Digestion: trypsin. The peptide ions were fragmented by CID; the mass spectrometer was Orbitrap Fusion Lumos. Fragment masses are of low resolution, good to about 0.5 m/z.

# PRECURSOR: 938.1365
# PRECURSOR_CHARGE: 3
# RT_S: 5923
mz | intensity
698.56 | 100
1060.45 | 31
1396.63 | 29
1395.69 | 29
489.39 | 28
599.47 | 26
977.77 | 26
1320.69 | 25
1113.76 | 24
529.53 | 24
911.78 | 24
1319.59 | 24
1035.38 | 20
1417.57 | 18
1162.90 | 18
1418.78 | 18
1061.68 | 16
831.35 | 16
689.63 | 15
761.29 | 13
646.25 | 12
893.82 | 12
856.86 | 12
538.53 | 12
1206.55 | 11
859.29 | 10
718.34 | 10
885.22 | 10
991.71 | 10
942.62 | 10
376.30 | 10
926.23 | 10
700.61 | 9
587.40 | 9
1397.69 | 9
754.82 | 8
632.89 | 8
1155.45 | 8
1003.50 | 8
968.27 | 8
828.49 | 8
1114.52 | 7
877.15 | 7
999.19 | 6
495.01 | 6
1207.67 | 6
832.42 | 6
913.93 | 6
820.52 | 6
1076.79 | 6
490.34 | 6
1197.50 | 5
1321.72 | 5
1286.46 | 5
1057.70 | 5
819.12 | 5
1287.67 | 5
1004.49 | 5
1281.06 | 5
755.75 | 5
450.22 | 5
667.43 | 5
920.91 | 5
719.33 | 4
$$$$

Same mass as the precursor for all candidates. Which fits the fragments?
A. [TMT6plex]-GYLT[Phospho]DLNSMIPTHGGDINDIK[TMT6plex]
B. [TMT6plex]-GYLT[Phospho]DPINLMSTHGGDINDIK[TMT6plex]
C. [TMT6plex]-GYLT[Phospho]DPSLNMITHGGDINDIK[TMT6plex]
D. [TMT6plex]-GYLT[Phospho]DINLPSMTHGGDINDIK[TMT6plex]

A.

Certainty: 0.98
Assignments:
376.30 y1
450.22 b2
489.39 y2
490.34 y2 13C
587.40 b8++ or y3-NH3
599.47 y9++
646.25 b4-H3PO4 or y16-H2O+++
698.56 y11++
718.34 y4
719.33 y4 13C
754.82 y12++
761.29 b5-H3PO4
820.52 y13++
831.35 y5
832.42 y5 13C
859.29 b5
877.15 b13++
885.22 b15-H3PO4++
920.91 y15++
942.62 b16-H3PO4++
977.77 y16++
991.71 b16++
999.19 b17-H3PO4++
1003.50 y7
1004.49 y7 13C
1035.38 y17++
1060.45 y8
1076.79 y18-H3PO4++
1113.76 b19-H3PO4++
1155.45 b8-H2O
1162.90 b19++
1197.50 y9
1206.55 b9-H3PO4
1207.67 b9-H3PO4 13C
1286.46 b9-H2O
1319.59 b10-H3PO4
1320.69 b10-H3PO4 13C
1395.69 y11
1396.63 y11 13C
1417.57 b10